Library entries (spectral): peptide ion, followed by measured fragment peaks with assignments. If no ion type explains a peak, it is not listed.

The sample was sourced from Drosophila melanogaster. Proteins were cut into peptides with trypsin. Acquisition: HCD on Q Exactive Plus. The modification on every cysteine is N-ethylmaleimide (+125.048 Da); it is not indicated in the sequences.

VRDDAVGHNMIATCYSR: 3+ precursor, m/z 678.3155
```text
	175.1193: I = 12 y1
	425.2159: I = 4 y3
	425.7121: I = 31 b8++
	482.7340: I = 100 b9++
	486.2318: I = 6 b4
	548.2542: I = 53 b10++
	557.2650: I = 5 b5
	596.2835: I = 6 b11-NH3++
	604.7965: I = 16 b11++
	628.3403: I = 4 a6
	640.3124: I = 4 b12++
	653.2708: I = 6 y4
	656.3378: I = 5 b6
	660.7960: I = 5 y10++
	672.3120: I = 9 precursor-H2O+++
	672.6425: I = 28 precursor-NH3+++
	713.3586: I = 31 b7
	754.3185: I = 18 y5
	774.3572: I = 8 y13++
	825.3561: I = 61 y6
	850.4177: I = 8 b8
	920.4294: I = 15 y7-H2O
	938.4404: I = 38 y7
	1069.4789: I = 29 y8
	1183.5261: I = 24 y9
```
Confidence: 0.99

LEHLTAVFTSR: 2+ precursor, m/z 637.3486
```text
	102.0555: I = 6 E immonium
	110.0717: I = 55 H immonium
	120.0811: I = 19 F immonium
	175.1191: I = 17 y1
	215.1391: I = 19 a2
	223.1555: I = 11 internal-HL-CO
	243.1342: I = 15 b2
	251.1505: I = 30 internal-HL
	267.1088: I = 6 internal-EH
	362.1830: I = 8 b3-H2O
	363.1999: I = 4 y3
	380.1931: I = 56 b3
	465.2822: I = 9 a4
	493.2771: I = 17 b4
	507.2808: I = 26 y9-H2O++
	510.2675: I = 10 y4
	516.2857: I = 100 y9++
	571.8006: I = 8 y10-H2O++
	580.8071: I = 12 y10++
	594.3252: I = 4 b5
	609.3362: I = 13 y5
	628.3467: I = 10 precursor-H2O++
	665.3649: I = 4 b6
	680.3724: I = 26 y6
	781.4207: I = 91 y7
	894.5048: I = 49 y8
	1031.5665: I = 11 y9
```
Confidence: 0.99

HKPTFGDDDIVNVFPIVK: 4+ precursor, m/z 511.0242
```text
	147.1130: I = 7 y1
	183.1494: I = 9 internal-PI-CO
	186.1239: I = 8 internal-VN-CO
	211.1444: I = 14 internal-PI
	214.1188: I = 9 internal-VN
	217.1340: I = 2 internal-FP-CO
	228.1713: I = 2 y2-H2O
	228.6629: I = 4 y4++
	245.1287: I = 5 internal-FP
	246.1814: I = 18 y2
	247.1439: I = 3 internal-VF
	248.1510: I = 2 b2-H2O
	266.1612: I = 7 b2
	310.2126: I = 9 internal-PIV
	358.2126: I = 4 internal-FPI
	359.2654: I = 3 y3
	361.1870: I = 3 internal-NVF
	392.1931: I = 6 b7++
	449.7071: I = 9 b8++
	456.3184: I = 49 y4
	457.2821: I = 4 internal-VFPI
	498.2152: I = 6 b9-H2O++
	507.2204: I = 100 b9++
	554.7582: I = 8 b10-H2O++
	563.7624: I = 34 b10++
	603.3868: I = 29 y5
	611.3294: I = 3 b5
	613.2966: I = 7 b11++
	670.3186: I = 10 b12++
	702.4552: I = 9 y6
	783.3785: I = 2 b7
	799.4714: I = 5 y7-NH3
	816.4976: I = 34 y7
	915.5668: I = 3 y8
	995.4236: I = 4 b9-H2O
	1013.4326: I = 21 b9
	1126.5159: I = 6 b10
```
Confidence: 0.99

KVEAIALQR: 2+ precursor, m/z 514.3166
```text
	72.0816: I = 7 V immonium
	84.0451: I = 3 E-H2O immonium
	84.0815: I = 93 K-NH3 immonium
	86.0971: I = 28 L/I immonium
	101.0714: I = 4 Q immonium
	101.1078: I = 16 a1
	102.0554: I = 3 E immonium
	112.0875: I = 3 R-NH3 immonium
	175.1192: I = 11 y1
	200.1759: I = 3 a2
	201.1229: I = 3 internal-VE-CO
	210.1606: I = 5 b2-H2O
	211.1443: I = 8 b2-NH3
	228.1708: I = 15 b2
	229.1186: I = 2 internal-VE
	300.1564: I = 2 internal-VEA
	303.1776: I = 3 y2
	339.2027: I = 3 b3-H2O
	340.1870: I = 2 b3-NH3
	357.2130: I = 5 b3
	411.2243: I = 2 b4-NH3
	416.2618: I = 4 y3
	428.2506: I = 5 b4
	487.2990: I = 25 y4
	505.3131: I = 6 precursor-H2O++
	505.8050: I = 22 precursor-NH3++
	541.3355: I = 4 b5
	600.3826: I = 17 y5
	612.3720: I = 3 b6
	671.4196: I = 26 y6
	782.4506: I = 3 y7-H2O
	800.4627: I = 100 y7
	853.5121: I = 2 b8
	899.5306: I = 48 y8
```
Confidence: 0.99